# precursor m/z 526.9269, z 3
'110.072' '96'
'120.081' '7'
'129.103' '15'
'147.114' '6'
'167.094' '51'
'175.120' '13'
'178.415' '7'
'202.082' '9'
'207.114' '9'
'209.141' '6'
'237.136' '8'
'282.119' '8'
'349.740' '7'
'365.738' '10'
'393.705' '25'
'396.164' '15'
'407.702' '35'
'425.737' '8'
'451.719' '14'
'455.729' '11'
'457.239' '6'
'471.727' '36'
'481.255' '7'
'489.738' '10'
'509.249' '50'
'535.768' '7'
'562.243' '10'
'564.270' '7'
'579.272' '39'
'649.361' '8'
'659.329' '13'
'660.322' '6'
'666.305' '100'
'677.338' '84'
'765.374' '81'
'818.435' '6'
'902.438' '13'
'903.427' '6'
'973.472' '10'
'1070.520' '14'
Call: H[Carbamidomethyl]SNIPAHVSPC[Carbamidomethyl]FR
Chance of being right: 0.55
Alternatives: [Carbamidomethyl]-HSNIPAHVSPC[Carbamidomethyl]FR (prob. 0.20)
Observed mass: 1577.759 Da
Interpreted peaks under the best match:
175.12 → y1+
579.27 → y4+
666.31 → y5+
765.37 → y6+
902.44 → y7+
451.72 → y7++
973.47 → y8+
1070.52 → y9+
535.77 → y9++
282.12 → b2+
396.16 → b3+
509.25 → b4+
677.34 → b6+
407.70 → b7++
457.24 → b8++
562.24 → y4-NH3+
659.33 → b6-H2O+
167.09 → a1+
481.26 → a4+
202.08 → internal-SN
209.14 → internal-HV-CO
237.14 → internal-HV
110.07 → imm(H)
120.08 → imm(F)

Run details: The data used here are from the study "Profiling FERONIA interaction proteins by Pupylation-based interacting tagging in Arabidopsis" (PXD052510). The sample comes from Arabidopsis thaliana. Experimental condition: strain: Col-0; extract: anti-FLAG immunoprecipitation of pupylated proteins. Cleaved with trypsin. Instrument used: Orbitrap Fusion Lumos. Fragmentation used: HCD.